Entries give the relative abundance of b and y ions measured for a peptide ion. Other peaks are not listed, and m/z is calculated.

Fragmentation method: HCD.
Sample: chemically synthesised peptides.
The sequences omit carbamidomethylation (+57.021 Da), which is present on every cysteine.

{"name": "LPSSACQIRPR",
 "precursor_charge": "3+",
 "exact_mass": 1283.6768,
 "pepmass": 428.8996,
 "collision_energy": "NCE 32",
 "x": [175.1190,211.1441,272.1717,415.2267,450.7452,456.2453,494.2613,537.7773,586.3036,669.4155],
 "ab": [203,37,84,45,76,29,331,1000,433,12],
 "assignment": ["y1","b2","y2","y6²⁺","y7²⁺","b5","y8²⁺","y9²⁺","y10²⁺","y5"]}

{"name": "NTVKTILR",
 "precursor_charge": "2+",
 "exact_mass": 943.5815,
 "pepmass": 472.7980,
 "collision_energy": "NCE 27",
 "x": [175.1190,216.0979,288.2030,315.1663,315.7185,365.2527,401.2871,415.7766,443.2613,502.3347,544.3090,630.4297,657.3930,729.4981,770.4771,830.5458],
 "ab": [149,405,55,103,71,207,104,332,7,630,29,1000,16,623,26,36],
 "assignment": ["y1","b2","y2","b3","y5²⁺","y6²⁺","y3","y7²⁺","b4","y4","b5","y5","b6","y6","b7","y7"]}

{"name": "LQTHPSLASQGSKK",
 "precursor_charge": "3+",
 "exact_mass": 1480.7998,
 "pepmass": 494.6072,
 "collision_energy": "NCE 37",
 "x": [147.1128,210.1343,242.1499,274.1635,275.2078,317.6796,332.6743,343.1976,353.1981,362.2398,389.2163,409.7402,419.2613,424.7349,453.2562,480.2565,501.7826,547.3198,570.3120,577.3093,604.3069,620.8359,634.3519,664.3413,668.3544,684.8651,705.3890,777.4254,818.4730,848.4625,905.5051,935.4945,1002.5579,1139.6167],
 "ab": [132,5,206,13,141,67,81,36,18,74,16,12,361,8,27,159,178,98,94,23,8,49,437,98,32,42,326,113,132,52,224,16,1000,29],
 "assignment": ["y1","y4²⁺","b2","y5²⁺","y2","y6²⁺","b6²⁺","b3","y7²⁺","y3","b7²⁺","y8²⁺","y4","b8²⁺","y9²⁺","b4","y10²⁺","y5","y11²⁺","b5","b12²⁺","y12²⁺","y6","b6","b13²⁺","y13²⁺","y7","b7","y8","b8","y9","b9","y10","y11"]}